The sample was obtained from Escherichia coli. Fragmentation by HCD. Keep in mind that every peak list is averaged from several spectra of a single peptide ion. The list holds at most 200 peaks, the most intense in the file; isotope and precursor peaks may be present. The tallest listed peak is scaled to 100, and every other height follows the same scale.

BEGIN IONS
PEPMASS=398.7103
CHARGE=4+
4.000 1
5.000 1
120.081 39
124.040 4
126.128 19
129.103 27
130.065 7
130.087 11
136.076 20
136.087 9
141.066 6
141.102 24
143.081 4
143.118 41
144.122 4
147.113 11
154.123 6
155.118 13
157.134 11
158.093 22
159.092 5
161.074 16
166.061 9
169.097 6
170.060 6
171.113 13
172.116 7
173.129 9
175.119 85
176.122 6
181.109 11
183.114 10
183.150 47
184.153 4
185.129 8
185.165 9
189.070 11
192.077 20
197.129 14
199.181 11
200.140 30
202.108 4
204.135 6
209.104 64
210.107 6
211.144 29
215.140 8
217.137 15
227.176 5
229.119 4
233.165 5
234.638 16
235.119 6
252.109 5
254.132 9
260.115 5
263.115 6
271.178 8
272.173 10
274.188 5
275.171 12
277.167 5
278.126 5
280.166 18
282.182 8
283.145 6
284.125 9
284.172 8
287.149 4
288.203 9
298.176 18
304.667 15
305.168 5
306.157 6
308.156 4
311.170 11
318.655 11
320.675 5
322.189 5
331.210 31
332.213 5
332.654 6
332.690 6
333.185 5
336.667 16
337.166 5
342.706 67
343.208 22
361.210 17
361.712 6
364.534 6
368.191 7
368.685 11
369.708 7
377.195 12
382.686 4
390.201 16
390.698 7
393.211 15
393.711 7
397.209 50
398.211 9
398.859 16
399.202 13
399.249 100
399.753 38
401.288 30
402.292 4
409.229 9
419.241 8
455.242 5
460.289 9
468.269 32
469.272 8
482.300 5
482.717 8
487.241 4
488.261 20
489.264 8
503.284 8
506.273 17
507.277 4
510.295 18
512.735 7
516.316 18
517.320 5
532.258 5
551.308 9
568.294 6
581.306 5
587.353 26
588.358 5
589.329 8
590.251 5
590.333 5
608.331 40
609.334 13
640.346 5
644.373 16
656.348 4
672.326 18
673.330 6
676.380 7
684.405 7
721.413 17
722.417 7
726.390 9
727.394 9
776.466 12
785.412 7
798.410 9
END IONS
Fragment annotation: 175.12: y1 +R, 274.19: y2 +V, 331.21: y3 +G, 468.27: y4 +H, 234.64: y4++, 308.16: y5++ +M(+15.99), 672.33: y6 +G, 336.67: y6++, 785.41: y7 +L, 393.21: y7++, 487.24: y9++ +GM, 209.10: b2 +AH, 306.16: b3 +P, 419.24: b4 +L, 506.27: b5 +S, 676.38: b7 +LG, 158.09: y1-NH3, 551.31: y5-CH4SO, 608.33: y6-CH4SO, 304.67: y6-CH4SO++, 721.41: y7-CH4SO, 361.21: y7-CH4SO++, 455.24: y9-CH4SO++, 488.26: b5-H2O, 181.11: a2, 280.17: internal PLS-H2O, 298.18: internal PLS, 176.12: y1 M+1, 210.11: b2 M+1, 305.17: y6-CH4SO++ M+1, 332.21: y3 M+1, 337.17: y6++ M+1, 361.71: y7-CH4SO++ M+1, 393.71: y7++ M+1, 469.27: y4 M+1, 489.26: b5-H2O M+1, 507.28: b5 M+1, 609.33: y6-CH4SO M+1, 673.33: y6 M+1, 722.42: y7-CH4SO M+1
Leading candidate: AHPLSLGMLGM(+15.99)HGVR
Certainty: high
Modified residues: oxidation on M11 | Formula: C68H114N22O18S2 | Calculated monoisotopic mass: 1590.8123 Da | Matched intensity: 31% | Organism: Escherichia coli | Order not fixed by the main ion series: A1-H2